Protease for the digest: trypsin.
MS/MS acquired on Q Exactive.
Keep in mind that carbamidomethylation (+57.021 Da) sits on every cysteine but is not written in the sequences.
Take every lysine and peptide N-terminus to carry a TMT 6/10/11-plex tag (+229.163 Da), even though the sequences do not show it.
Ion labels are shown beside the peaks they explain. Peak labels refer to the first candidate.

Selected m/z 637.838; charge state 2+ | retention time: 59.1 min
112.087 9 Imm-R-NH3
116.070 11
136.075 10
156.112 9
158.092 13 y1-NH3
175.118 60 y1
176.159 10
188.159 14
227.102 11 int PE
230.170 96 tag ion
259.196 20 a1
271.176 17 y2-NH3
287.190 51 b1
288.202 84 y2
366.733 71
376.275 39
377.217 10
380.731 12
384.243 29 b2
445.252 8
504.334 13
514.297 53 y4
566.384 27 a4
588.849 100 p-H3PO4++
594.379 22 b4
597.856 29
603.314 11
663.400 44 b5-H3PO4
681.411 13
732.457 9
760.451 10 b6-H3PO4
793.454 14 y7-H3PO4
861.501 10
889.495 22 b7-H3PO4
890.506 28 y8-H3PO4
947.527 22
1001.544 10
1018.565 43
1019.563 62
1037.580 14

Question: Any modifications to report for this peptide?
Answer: Yes, record phosphorylation on S5.

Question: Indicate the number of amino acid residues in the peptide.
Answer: It contains 9 residues.

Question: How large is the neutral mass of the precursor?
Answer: Evaluating 2 × (m/z − 1.00728) gives 1273.661 Da.

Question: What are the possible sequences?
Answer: GPPLS(ph)PEIR
Confidence: very strong, 99%
Alternative assignments: none found